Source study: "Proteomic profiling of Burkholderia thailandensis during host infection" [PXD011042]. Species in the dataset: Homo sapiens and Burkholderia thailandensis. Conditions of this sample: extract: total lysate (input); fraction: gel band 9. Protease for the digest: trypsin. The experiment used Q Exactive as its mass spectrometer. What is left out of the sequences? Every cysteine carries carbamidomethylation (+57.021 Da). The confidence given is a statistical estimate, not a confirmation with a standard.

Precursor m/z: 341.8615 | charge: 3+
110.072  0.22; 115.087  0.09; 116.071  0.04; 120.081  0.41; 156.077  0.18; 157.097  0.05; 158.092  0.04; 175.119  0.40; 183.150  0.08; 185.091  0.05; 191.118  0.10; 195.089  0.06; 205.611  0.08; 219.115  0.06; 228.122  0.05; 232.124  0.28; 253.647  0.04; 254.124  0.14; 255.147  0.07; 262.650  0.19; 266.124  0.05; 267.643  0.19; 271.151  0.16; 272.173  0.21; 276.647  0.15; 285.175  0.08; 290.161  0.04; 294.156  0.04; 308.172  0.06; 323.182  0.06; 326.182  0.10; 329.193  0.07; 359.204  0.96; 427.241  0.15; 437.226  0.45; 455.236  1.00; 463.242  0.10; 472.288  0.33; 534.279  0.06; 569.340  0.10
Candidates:
* NRPSPISPR (prob. 99%)
Formula: C43H74N16O13
Theoretical neutral mass: 1022.5621 Da
Precursor error: +0.5 ppm
Matched intensity: 67%
Bond coverage: 6 of 8
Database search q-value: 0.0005
Neutral mass: 1022.563 Da
Stretches of unproven order: N1-R2, P3-S4
Fragment ions: {"157.097": "int. PS-CO", "158.092": "y1-NH3", "175.119": "y1", "185.091": "int. PS", "219.115": "b4-H2O(2+)", "228.122": "b4(2+)", "254.124": "b2-NH3", "255.147": "y2-NH3", "267.643": "b5-H2O(2+)", "271.151": "b2", "272.173": "y2", "276.647": "b5(2+)", "285.175": "y5(2+)", "359.204": "y3", "427.241": "a4", "437.226": "b4-H2O", "455.236": "b4", "472.288": "y4", "534.279": "b5-H2O", "569.340": "y5"}